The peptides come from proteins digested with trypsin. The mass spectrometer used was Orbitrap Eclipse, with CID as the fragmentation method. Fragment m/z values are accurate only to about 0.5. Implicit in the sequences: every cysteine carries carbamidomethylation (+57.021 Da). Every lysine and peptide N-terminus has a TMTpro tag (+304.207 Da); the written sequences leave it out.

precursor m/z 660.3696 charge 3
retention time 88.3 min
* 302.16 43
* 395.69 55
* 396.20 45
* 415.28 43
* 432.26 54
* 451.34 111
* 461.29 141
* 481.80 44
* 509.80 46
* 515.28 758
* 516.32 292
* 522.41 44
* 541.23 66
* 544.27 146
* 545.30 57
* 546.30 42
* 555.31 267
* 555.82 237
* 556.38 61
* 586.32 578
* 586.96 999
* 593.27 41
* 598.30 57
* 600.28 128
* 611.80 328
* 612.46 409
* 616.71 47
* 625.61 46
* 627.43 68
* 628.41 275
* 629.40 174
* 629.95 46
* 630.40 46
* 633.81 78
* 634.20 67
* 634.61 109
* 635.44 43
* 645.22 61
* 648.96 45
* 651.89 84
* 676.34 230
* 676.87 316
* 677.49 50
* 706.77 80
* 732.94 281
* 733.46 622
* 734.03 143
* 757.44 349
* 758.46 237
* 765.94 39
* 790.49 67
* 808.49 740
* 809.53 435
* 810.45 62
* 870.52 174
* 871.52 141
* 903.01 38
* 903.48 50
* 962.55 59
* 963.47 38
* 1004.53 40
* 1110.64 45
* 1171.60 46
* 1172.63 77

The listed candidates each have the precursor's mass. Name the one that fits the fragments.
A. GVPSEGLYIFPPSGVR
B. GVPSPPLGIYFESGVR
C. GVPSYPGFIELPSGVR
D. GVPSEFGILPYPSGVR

Result: C, GVPSYPGFIELPSGVR. Ion types: b and y; matched: 5 for A, 3 for B, 10 for C and 4 for D.

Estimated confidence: 99%
Assignments: 515.28 y5; 628.41 y6 +L; 757.44 y7 +E; 870.52 y8 +I; 1171.60 y11 +PGF; 586.32 y11 2+; 461.29 b2 +GV; 808.49 b5 +PSY; 962.55 b7 +PG; 555.31 b8 2+ +F; 611.80 b9 2+ +I; 676.34 b10 2+ +E; 732.94 b11 2+ +L; 903.01 b15 2+; 627.43 b4-H2O; 790.49 b5-H2O; 516.32 y5 iso1; 963.47 b7 iso1